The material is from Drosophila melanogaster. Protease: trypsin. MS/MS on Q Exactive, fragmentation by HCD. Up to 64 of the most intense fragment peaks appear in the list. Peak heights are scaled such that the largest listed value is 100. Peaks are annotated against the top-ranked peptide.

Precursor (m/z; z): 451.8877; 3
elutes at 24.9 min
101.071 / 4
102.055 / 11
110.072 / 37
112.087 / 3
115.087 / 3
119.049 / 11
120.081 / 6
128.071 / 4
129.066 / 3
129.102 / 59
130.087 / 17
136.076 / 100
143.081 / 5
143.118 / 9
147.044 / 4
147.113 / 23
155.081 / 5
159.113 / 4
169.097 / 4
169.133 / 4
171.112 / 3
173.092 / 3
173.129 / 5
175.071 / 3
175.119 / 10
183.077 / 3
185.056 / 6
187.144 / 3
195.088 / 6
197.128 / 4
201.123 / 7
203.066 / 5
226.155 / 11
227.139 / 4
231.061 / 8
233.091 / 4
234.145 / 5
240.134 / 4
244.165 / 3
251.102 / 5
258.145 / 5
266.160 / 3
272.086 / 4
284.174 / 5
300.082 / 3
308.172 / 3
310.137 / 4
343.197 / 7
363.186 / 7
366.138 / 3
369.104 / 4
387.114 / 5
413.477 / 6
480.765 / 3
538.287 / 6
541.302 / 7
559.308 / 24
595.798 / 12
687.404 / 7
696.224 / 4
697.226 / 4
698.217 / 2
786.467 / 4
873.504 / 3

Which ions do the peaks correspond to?
136.08 [Imm-Y]; 129.10 [y(1)-18]; 559.31 [y(5)]; 147.11 [y(1)]; 130.09 [y(1)-17]; 595.80 [y(11)^2]; 226.16 [int(KP)]; 102.06 [Imm-E]; 231.06 [int(DD)]; 687.40 [y(6)]; 363.19 [y(3)]; 541.30 [y(5)-18]; 538.29 [y(10)^2]; 185.06 [int(DS-18)]; 203.07 [int(DS)]; 251.10 [a(2)]; 258.15 [y(2)-18]; 786.47 [y(7)]; 197.13 [int(PV)]; 169.13 [int(PV-28)]; 480.77 [y(9)^2]; 173.09 [y(3)-18^2]; 873.50 [y(8)]; 175.07 [int(SS)]

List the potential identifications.
YDDSSVKPVSEK (99%)

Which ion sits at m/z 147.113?
The signal at m/z 147.113 corresponds to y(1), namely the last residue (K), charge 1+.

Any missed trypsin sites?
No missed sites.

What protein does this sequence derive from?
ubiquitinyl hydrolase 1 (Usp10, Q9W0L7), residues 1452 to 1463.